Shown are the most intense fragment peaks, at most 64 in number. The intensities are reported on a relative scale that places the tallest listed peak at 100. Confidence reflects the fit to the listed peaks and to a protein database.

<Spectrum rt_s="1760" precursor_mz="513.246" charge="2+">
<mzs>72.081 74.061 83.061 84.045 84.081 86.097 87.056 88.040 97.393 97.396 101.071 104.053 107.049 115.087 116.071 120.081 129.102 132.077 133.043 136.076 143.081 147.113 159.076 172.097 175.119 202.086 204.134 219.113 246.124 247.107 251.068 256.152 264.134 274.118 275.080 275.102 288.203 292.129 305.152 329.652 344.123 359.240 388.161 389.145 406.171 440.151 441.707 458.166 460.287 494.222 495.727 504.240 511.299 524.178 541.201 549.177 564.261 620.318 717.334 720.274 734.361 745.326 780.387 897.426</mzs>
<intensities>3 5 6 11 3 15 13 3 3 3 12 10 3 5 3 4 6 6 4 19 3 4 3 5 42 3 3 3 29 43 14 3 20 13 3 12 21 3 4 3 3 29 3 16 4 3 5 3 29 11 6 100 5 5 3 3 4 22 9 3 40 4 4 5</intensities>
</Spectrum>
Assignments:
mz,ion
175.119,y1 +R
288.203,y2 +L
359.240,y3 +A
460.287,y4 +T
620.318,y5 +C(cam)
734.361,y6 +N
897.426,y7 +Y
292.129,b2 +QY
406.171,b3 +N
717.334,y6-NH3
274.118,b2-H2O
275.102,b2-NH3
388.161,b3-H2O
389.145,b3-NH3
549.177,b4-NH3
720.274,b6-H2O
101.071,a1
264.134,a2
504.240,precursor-H2O++
275.080,internal NC(cam)
74.061,immonium T
84.045,immonium Q-NH3
86.097,immonium L/I
87.056,immonium N
133.043,immonium C(cam)
136.076,immonium Y
Best candidate: QYNC(cam)TALR
Confidence: 99%
Not ruled out: none
Monoisotopic mass: 1024.4760 Da; Intensity explained: 66%; Neutral mass: 1024.477 Da

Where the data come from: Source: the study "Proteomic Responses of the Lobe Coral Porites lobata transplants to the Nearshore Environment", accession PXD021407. Sample: Porites lobata. Sample conditions: material: coral fragment; extract: host S9 post-mitochondrial protein fraction, tryptic digest. Digestion was done with trypsin. Which instrument and fragmentation? Q Exactive and HCD.